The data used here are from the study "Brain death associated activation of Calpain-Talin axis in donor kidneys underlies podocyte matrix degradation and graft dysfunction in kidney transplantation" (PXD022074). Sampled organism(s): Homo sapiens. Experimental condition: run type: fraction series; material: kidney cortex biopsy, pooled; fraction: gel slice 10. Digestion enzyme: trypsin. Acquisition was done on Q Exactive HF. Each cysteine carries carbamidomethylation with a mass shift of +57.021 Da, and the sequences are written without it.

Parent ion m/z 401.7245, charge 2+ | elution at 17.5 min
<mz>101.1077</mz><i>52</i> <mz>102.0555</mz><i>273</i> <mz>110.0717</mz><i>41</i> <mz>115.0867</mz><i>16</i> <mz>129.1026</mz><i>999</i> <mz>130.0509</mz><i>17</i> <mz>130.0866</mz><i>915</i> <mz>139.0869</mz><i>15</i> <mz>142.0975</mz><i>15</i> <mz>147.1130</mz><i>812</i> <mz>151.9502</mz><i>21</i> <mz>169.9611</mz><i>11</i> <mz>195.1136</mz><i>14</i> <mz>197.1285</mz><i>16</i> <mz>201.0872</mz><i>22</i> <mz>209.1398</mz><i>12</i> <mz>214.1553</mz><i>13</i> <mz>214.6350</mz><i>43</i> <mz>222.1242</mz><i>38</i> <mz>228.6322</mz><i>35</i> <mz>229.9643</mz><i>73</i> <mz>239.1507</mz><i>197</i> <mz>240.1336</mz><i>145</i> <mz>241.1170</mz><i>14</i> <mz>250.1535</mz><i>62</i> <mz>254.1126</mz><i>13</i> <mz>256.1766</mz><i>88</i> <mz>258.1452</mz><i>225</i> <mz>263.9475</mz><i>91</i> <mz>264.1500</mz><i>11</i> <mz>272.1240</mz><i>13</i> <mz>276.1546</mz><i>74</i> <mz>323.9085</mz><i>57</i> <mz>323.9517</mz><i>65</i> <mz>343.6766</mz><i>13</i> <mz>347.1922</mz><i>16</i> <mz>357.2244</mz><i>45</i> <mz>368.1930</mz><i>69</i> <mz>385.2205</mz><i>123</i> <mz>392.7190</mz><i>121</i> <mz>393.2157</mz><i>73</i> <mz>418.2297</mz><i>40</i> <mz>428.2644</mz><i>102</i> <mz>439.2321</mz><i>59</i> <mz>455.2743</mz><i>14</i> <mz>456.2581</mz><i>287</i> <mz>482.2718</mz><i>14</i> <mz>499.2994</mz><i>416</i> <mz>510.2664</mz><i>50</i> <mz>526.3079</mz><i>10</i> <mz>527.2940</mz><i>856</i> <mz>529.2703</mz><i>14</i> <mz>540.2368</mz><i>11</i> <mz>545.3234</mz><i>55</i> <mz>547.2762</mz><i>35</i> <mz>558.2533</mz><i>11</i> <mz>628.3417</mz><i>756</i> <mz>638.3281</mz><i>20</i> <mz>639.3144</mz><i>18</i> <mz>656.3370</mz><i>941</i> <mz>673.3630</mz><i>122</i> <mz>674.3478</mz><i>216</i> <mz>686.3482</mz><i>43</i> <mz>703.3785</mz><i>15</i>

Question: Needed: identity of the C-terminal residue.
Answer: K, that is, lysine.

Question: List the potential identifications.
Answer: VREAAEK, 0.99

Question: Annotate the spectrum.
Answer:
101.11 → imm(K)
102.06 → imm(E)
129.10 → y1-H2O
130.09 → y1-NH3
147.11 → y1
201.09 → int. EA
228.63 → b4++
239.15 → b2-NH3
254.11 → int. EAA-H2O
256.18 → b2
258.15 → y2-H2O
264.15 → b5++
272.12 → int. EAA
276.15 → y2
343.68 → y6-NH3++
347.19 → y3
357.22 → a3
368.19 → b3-NH3
385.22 → b3
392.72 → precursor-H2O++
393.22 → precursor-NH3++
418.23 → y4
428.26 → a4
439.23 → b4-NH3
456.26 → b4
499.30 → a5
510.27 → b5-NH3
527.29 → b5
547.28 → y5
628.34 → a6
638.33 → b6-H2O
639.31 → b6-NH3
656.34 → b6
686.35 → y6-NH3
703.38 → y6